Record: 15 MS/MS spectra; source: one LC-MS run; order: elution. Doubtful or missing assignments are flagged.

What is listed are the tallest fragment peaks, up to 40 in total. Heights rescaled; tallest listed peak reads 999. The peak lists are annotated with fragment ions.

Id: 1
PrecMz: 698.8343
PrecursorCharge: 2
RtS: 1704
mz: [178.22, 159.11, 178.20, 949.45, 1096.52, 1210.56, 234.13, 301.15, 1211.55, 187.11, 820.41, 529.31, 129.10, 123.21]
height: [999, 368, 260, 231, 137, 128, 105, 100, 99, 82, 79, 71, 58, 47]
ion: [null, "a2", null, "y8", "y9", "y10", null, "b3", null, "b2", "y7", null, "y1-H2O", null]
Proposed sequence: SVNFEDTEEAKK (0.90)
Calculated mass: 1395.6518 Da; Bond coverage: 4 of 11; Cleavage: one end was not made by the enzyme

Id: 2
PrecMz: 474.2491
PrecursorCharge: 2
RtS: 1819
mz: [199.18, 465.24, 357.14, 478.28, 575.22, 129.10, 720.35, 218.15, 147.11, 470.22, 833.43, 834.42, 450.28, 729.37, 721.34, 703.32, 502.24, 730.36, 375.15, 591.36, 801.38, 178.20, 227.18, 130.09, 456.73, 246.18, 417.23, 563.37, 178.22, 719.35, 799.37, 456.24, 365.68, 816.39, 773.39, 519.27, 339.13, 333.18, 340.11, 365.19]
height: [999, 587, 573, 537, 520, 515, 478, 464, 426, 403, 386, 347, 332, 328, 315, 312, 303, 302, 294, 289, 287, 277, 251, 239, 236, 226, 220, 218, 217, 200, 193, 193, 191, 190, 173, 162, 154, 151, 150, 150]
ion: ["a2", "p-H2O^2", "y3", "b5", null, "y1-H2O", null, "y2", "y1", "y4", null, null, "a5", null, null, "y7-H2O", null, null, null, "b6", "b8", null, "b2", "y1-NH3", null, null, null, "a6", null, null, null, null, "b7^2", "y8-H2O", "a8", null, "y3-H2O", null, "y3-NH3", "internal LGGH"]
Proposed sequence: ILGGHLDAK plus an aluminium ion in place of three protons (+23.958 Da), site not determined (0.90)

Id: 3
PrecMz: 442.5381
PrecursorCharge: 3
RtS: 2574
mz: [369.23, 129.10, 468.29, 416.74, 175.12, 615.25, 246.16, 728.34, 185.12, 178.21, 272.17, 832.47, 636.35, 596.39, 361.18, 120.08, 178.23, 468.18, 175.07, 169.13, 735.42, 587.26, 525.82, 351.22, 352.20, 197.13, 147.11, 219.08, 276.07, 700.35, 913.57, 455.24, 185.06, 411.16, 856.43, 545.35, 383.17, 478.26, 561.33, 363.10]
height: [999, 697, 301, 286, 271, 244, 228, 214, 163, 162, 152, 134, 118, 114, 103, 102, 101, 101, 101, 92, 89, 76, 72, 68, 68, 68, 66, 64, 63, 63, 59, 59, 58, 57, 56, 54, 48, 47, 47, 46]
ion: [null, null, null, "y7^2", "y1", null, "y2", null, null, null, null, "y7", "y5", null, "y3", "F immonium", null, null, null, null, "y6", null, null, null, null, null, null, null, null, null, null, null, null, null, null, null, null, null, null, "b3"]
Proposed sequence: SC(+57.02)DMPVFKN(+0.98)AR (0.99)
Calculated mass: 1324.5904 Da; Bond coverage: 7 of 10

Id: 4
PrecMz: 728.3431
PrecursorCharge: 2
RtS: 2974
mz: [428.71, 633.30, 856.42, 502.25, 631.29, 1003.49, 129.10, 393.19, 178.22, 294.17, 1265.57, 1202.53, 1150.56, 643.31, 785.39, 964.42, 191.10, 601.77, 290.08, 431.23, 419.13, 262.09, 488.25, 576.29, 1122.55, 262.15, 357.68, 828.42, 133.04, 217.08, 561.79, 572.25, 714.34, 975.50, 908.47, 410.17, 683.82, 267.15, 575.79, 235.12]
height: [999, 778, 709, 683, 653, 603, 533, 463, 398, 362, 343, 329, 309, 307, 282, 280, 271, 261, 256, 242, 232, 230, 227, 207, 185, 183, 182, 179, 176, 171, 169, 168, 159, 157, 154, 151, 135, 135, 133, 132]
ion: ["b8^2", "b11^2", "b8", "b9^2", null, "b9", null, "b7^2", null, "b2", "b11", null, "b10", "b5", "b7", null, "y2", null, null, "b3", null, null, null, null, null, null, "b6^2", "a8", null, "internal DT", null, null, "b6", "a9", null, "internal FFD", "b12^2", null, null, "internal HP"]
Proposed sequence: HRHPDAAAFFDTA (0.99)
Calculated mass: 1454.6691 Da; Bond coverage: 10 of 12; Cleavage: one end was not made by the enzyme

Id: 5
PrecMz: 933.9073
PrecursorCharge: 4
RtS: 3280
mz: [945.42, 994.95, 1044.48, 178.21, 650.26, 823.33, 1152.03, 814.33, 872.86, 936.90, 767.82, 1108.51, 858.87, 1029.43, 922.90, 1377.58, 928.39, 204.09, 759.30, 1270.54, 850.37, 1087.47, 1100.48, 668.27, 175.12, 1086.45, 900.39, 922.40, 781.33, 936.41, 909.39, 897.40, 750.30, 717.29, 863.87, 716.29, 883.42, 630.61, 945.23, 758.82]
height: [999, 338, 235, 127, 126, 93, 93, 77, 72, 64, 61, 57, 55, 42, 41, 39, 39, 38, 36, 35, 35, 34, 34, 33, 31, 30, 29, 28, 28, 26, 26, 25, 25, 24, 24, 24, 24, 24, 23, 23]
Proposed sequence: no confident match

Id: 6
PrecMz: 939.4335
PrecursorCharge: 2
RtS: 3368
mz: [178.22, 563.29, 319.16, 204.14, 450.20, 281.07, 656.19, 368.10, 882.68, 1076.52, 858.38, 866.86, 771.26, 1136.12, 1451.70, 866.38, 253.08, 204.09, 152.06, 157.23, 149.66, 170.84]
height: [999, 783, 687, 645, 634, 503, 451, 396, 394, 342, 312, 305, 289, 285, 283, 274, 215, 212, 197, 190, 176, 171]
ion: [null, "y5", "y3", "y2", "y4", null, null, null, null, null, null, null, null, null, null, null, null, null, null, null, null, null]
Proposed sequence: KC(+57.02)HSC(+57.02)QNGGTAILMDGK via the M+1 peak (0.90)
Calculated mass: 1875.8390 Da; Bond coverage: 4 of 16

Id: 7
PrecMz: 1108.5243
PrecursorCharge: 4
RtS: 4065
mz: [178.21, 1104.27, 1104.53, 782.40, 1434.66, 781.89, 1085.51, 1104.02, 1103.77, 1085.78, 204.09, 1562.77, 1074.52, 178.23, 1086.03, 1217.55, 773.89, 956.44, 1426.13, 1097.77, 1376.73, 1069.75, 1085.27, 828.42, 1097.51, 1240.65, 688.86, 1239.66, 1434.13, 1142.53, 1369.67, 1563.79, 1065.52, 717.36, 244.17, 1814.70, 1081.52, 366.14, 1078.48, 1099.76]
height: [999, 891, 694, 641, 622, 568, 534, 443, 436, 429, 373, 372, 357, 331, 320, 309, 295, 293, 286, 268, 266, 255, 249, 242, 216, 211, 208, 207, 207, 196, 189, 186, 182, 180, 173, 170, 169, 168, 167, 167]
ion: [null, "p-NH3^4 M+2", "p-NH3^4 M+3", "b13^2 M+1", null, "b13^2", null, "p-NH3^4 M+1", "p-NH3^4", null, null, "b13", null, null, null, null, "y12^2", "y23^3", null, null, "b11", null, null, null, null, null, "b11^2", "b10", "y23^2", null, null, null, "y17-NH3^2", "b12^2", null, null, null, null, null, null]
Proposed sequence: YAYLLRPSQFHGEPC(+57.02)NFSDKEVEDC(+57.02)VTNRPC(+57.02)RTQVR via the M+2 peak (0.50) or YAYLLRPSQFHGEPC(+57.02)N(+0.98)FSDKEVEDC(+57.02)VTNRPC(+57.02)RTQVR via the M+1 peak (0.05)
Either deamidation, or the instrument picked a heavier isotope.

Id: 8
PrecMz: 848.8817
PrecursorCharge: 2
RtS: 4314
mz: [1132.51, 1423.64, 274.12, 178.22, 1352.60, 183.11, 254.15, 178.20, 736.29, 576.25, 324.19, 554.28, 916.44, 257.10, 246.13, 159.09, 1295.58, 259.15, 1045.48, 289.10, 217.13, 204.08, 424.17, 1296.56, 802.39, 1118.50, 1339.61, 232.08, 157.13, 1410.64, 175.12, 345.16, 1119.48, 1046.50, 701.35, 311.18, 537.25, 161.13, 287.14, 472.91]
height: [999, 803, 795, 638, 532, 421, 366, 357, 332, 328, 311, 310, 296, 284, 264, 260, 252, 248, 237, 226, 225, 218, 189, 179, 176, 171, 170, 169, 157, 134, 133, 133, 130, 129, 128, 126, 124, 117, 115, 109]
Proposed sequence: unknown

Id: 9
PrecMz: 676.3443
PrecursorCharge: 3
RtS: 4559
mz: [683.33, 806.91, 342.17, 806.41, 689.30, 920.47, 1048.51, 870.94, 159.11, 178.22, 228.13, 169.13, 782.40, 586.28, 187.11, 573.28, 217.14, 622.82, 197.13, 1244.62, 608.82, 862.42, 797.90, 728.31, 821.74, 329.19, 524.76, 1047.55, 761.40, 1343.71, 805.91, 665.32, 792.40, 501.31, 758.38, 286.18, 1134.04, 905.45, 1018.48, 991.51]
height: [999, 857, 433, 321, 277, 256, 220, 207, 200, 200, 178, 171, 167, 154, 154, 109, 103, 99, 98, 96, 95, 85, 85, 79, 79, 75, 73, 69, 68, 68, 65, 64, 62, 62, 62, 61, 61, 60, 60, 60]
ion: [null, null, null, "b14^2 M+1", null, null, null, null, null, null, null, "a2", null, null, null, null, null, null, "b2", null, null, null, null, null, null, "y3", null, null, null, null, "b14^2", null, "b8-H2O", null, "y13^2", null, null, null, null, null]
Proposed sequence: VPGWAEGLLESRWESPGR via the M+1 peak (0.60)

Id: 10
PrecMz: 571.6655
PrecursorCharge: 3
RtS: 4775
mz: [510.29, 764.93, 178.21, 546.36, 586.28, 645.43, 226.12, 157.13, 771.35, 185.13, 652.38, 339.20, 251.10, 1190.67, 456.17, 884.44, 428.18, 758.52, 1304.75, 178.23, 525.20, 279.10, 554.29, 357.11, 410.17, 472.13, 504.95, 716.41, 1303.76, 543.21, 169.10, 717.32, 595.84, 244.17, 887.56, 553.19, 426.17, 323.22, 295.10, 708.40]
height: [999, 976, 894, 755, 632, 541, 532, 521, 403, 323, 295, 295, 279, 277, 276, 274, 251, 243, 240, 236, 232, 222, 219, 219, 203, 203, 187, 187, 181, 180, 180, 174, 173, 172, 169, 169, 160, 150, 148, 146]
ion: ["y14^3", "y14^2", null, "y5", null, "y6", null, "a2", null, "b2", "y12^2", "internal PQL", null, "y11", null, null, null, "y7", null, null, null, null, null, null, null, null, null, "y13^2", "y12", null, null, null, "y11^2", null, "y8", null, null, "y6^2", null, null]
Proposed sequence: IAPQLSSEELVSLGK(+14.02)K (0.75) or IAPQLSSEELVSLGKK(+14.02) (0.05)
The doubt is over which residue is modified.

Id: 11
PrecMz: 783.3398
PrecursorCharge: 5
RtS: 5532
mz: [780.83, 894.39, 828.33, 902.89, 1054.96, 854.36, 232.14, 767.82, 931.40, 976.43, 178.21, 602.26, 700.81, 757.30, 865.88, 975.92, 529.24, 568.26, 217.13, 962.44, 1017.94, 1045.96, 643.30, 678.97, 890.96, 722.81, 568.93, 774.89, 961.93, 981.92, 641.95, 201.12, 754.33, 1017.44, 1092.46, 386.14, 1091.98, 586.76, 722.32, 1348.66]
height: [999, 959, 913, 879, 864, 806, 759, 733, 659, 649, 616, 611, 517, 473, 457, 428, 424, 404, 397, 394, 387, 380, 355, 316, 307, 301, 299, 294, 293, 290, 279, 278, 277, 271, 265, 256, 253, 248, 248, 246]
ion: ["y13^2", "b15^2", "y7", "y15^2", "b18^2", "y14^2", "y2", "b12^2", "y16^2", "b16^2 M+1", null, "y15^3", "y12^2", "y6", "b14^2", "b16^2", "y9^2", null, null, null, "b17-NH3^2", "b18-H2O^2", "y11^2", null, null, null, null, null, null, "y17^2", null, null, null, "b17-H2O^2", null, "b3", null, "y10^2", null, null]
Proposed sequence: C(+39.99)LEVEGHRLC(+57.02)HC(+57.02)PVGYTGPFC(+57.02)DLDTKASC(+57.02)YDGR (0.70)

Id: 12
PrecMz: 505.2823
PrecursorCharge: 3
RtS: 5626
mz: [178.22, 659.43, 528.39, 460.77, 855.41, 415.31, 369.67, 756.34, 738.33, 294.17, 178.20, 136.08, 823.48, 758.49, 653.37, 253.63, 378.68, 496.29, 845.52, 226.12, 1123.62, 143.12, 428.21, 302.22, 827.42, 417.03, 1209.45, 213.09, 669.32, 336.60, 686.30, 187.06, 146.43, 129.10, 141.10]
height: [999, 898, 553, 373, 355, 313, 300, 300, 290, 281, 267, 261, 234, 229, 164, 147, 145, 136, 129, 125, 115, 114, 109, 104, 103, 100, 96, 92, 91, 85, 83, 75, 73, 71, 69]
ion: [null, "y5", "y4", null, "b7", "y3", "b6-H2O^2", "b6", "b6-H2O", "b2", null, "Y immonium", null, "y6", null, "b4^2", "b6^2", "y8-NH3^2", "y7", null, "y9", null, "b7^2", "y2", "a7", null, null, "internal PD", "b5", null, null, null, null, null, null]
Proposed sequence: RHPDYSVMLLLR(+14.02) (0.90)
Calculated mass: 1512.8235 Da; Bond coverage: 9 of 11

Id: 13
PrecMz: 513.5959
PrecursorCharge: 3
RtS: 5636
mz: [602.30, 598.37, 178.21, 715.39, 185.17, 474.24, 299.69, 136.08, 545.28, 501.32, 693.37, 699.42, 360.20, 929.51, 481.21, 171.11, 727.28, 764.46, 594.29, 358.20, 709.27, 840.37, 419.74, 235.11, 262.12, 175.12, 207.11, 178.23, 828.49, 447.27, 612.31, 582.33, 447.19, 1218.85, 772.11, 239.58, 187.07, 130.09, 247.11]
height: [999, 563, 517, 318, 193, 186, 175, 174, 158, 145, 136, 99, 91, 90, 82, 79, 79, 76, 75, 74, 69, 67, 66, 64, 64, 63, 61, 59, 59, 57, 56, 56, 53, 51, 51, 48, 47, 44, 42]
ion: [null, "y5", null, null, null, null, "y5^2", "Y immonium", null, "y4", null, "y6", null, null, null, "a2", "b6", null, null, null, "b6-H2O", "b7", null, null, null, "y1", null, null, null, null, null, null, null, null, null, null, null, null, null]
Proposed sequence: TPMYSM(+15.99)ITPNVLR (0.45) or TPM(+15.99)YSMITPNVLR (0.40)
The doubt is over which residue is modified.

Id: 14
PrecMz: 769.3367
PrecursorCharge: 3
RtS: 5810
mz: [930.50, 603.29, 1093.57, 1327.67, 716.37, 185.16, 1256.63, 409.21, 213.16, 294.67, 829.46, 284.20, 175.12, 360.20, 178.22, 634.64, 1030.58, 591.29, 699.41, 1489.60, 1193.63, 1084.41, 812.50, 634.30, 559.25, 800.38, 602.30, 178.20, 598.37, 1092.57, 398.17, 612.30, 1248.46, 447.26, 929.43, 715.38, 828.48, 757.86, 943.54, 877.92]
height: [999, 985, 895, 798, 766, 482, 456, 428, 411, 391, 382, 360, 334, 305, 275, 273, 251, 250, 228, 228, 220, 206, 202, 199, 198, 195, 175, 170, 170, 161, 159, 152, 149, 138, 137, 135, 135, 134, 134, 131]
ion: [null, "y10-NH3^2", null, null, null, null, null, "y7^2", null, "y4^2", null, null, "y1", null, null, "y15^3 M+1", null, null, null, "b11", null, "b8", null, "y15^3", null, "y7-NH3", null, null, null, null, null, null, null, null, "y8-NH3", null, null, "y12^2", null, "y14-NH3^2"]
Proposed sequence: C(+39.99)FDETRYEYLEGGDRWAR (0.35)

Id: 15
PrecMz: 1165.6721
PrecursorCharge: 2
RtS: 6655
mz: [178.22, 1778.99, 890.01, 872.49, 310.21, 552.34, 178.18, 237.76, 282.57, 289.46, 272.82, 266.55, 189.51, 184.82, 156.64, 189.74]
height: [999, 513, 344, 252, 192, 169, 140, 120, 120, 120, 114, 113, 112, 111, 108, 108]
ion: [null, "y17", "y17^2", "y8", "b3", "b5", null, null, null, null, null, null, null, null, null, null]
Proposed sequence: IPVIEPSGPELVVKPGETVTLR (0.60)

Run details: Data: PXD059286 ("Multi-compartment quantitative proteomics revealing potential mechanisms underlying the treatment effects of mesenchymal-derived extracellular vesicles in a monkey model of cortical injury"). Sample species: Macaca mulatta. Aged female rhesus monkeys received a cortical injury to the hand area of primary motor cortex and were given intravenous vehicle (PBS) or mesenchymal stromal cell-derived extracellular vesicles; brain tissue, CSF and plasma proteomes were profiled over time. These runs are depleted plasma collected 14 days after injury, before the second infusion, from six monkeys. Experimental condition: material: depleted plasma; health: cortical injury of primary motor cortex; time: 14 days after injury (before second infusion). Digested with trypsin. Spectra were acquired by HCD fragmentation; the instrument was Orbitrap Fusion Lumos.